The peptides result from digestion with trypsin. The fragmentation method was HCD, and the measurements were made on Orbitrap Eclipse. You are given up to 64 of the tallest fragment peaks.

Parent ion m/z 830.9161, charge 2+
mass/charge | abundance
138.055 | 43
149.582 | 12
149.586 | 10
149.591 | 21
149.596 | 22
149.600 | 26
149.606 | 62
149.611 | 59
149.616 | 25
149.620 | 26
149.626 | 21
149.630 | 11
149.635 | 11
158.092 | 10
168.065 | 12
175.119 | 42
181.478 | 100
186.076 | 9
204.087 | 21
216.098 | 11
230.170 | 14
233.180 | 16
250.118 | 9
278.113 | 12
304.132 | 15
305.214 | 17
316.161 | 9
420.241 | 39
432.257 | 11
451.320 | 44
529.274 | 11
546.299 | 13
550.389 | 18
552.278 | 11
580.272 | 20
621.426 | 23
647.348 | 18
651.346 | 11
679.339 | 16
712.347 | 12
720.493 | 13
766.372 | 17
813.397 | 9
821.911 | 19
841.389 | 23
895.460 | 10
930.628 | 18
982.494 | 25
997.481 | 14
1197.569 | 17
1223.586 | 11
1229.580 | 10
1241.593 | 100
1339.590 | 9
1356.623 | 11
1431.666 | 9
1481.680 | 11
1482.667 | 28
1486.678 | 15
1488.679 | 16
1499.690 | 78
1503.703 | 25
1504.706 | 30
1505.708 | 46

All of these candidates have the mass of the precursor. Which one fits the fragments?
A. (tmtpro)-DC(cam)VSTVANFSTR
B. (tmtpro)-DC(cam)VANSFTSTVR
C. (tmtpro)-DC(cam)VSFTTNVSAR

(tmtpro)-DC(cam)VSFTTNVSAR (C).

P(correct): 99%
Peak assignments:
m/z 158.092: y(1)-NH3
m/z 175.119: y(1)
m/z 305.214: tag ion
m/z 316.161: y(3)-NH3
m/z 420.241: b(1)
m/z 432.257: y(4)
m/z 529.274: y(5)-NH3
m/z 546.299: y(5)
m/z 552.278: a(2)
m/z 580.272: b(2)
m/z 647.348: y(6)
m/z 651.346: a(3)
m/z 679.339: b(3)
m/z 766.372: b(4)
m/z 821.911: parent-H2O^2+
m/z 895.460: y(8)
m/z 982.494: y(9)
m/z 1223.586: y(11)-H2O
m/z 1229.580: b(8)
m/z 1241.593: y(11)